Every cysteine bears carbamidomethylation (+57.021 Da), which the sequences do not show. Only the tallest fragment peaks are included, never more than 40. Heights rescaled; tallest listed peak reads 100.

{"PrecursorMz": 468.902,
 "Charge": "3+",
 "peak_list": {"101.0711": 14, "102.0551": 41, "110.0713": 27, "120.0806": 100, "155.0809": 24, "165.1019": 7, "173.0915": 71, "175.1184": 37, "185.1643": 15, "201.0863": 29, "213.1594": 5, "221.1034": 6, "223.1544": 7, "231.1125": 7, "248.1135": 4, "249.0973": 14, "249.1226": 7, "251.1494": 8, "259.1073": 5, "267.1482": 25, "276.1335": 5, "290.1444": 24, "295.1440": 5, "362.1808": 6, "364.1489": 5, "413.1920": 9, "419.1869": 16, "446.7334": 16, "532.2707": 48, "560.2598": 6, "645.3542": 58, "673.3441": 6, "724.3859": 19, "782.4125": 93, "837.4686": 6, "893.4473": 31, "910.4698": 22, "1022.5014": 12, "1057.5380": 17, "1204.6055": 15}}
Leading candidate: AEFFQHLIEDR [99%]
Mods: none
Calculated monoisotopic mass: 1403.6834 Da
Explained intensity: 83%
Backbone bonds with an ion: 9 of 10
From protein: Protein transport protein Sec24B (SEC24B, O95487)
Protein's organism: Homo sapiens
Residues whose order the peaks leave open: A1-E2
Fragment matches:
mz,ion
101.0711,Imm-Q
102.0551,Imm-E
110.0713,Imm-H
120.0806,Imm-F
173.0915,a2
175.1184,y1
201.0863,b2
223.1544,HL-CO internal
251.1494,HL internal
267.1482,FF-CO internal
276.1335,FQ internal
290.1444,y2
295.1440,FF internal
413.1920,FQH internal
419.1869,y3
446.7334,y7-H2O²⁺
532.2707,y4
560.2598,FFQH internal
645.3542,y5
782.4125,y6
893.4473,y7-NH3
910.4698,y7
1057.5380,y8
1204.6055,y9

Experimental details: The origin of the sample is Homo sapiens. Sample conditions: strain: peripheral blood mononuclear cells; material: whole cell lysate; extract: affinity pull-down on immobilised UNC0965 (biotinylated UNC0638). Proteolysis was carried out with trypsin. Instrument of acquisition: Q Exactive. Note that fragments of known charge are reported as if singly charged.